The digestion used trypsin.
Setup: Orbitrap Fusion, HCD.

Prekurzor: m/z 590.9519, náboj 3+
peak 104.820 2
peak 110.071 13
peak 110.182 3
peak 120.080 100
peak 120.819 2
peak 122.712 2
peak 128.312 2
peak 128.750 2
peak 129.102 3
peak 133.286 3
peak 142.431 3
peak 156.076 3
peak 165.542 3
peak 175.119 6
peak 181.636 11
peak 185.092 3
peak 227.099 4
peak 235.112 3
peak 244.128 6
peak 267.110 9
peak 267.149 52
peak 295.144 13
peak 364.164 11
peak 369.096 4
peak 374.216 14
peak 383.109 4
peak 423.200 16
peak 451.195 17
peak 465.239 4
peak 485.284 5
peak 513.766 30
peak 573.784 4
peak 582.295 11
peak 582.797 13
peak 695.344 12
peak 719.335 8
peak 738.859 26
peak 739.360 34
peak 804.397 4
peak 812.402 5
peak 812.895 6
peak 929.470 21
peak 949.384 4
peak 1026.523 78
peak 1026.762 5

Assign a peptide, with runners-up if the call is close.
FFSPEHPPLTEDAQR
Reliability: 99%
Not ruled out: none

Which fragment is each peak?
- immonium H, 110.071
- immonium F, 120.080
- y1, 175.119
- SP internal, 185.092
- EH internal, 267.110
- a2, 267.149
- b2, 295.144
- b3-H2O, 364.164
- y3, 374.216
- SPEH internal, 451.195
- y8²⁺, 465.239
- y9²⁺, 513.766
- y10-NH3²⁺, 573.784
- y10²⁺, 582.295
- y10²⁺ isotope, 582.797
- y12²⁺, 695.344
- y6, 719.335
- y13²⁺, 738.859
- y13²⁺ isotope, 739.360
- y8, 929.470
- y9, 1026.523

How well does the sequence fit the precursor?
Error -1.9 ppm vs. calculated m/z 590.9530.

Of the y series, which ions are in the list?
y1, y3, y6, y8, y9, y10, y12 and y13.

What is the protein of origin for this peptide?
ATP-dependent Clp protease ATP-binding subunit CLPT2, chloroplastic (CLPT2, Q8GW78), residues 163 to 177 (shared; other genes: 2).